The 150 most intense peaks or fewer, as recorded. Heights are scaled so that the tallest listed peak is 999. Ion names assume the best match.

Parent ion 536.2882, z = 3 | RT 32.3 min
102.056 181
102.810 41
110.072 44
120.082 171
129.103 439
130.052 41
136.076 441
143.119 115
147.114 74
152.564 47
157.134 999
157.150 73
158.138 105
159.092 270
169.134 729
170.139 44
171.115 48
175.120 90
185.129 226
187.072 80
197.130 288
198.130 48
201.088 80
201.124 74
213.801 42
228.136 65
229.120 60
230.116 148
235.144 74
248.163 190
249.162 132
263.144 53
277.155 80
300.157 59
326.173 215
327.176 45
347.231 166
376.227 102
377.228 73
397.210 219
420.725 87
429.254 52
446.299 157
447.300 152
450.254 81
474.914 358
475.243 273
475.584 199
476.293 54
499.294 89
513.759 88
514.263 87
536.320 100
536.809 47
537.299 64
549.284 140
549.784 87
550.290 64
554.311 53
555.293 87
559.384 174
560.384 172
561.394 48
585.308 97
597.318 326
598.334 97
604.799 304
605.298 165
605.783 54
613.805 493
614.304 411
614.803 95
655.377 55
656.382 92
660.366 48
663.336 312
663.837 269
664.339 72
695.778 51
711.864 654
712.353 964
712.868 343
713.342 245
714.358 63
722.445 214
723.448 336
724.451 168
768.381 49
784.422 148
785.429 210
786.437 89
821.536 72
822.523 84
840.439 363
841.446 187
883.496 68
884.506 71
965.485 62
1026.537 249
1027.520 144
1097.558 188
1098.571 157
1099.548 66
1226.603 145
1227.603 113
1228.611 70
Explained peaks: y1 = 175.120; y4 = 597.318; y5 = 712.353; y6 = 840.439; y6++ = 420.725; y7++ = 513.759; y8 = 1097.558; y8++ = 549.284; y9 = 1226.603; y9++ = 613.805; y10++ = 663.336; y11++ = 711.864; y11+++ = 474.914; b2 = 185.129; y9-H2O++ = 604.799; a2 = 157.134; internal-PV-CO = 169.134; internal-PV = 197.130; internal-EA = 201.088; internal-VE-CO = 201.124; internal-VE = 229.120; internal-VEA = 300.157; internal-PVE = 326.173; internal-PVEA = 397.210; imm(E) = 102.056; imm(F) = 120.082; imm(W) = 159.092; a2 M+1 = 158.138; internal-PV-CO M+1 = 170.139; internal-PVE M+1 = 327.176; y7++ M+1 = 514.263; y8++ M+1 = 549.784; y8++ M+2 = 550.290; y9-H2O++ M+1 = 605.298; y9++ M+1 = 614.304; y9++ M+2 = 614.803; y10++ M+1 = 663.837; y10++ M+2 = 664.339; y6 M+1 = 841.446; y9 M+1 = 1227.603; y9 M+2 = 1228.611
Interpretation: AIPVEAWKDFQFR, 99%
Modified residues: none
Molecular formula: C77H111N19O19
Monoisotopic mass: 1605.8304 Da
Precursor mass error: +7.7 ppm
Bond coverage: 9 of 12
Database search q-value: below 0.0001
Source protein: Flagellar Assembly Protein A N-terminal region domain-containing protein (DEACI_0234, A0A8S0WHV0)
Order not shown by the fragments: A1-I2, F10-F12
Likely co-fragmented peptide: GLKAEVGEVYLVVTK (3+), giving y1 = 147.114; b2 = 171.115; y2 = 248.163; y3 = 347.231; y4 = 446.299; y5 = 559.384; b7 = 655.377; y6 = 722.445; b8 = 784.422; b9 = 883.496

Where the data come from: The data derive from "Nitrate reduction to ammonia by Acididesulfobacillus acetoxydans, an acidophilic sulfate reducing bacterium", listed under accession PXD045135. Material from Acididesulfobacillus acetoxydans was analysed. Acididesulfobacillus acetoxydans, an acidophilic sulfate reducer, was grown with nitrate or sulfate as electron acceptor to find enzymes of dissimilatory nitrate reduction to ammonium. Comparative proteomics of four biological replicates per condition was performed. Sample conditions: strain: DSM 29876; material: cells; medium: anoxic basal medium with glycerol and yeast extract; time: mid-exponential phase; treatment: nitrate as electron acceptor (20 mM nitrate). The peptides come from proteins digested with trypsin. The instrument in this experiment was Orbitrap Exploris 480; ions were fragmented by HCD.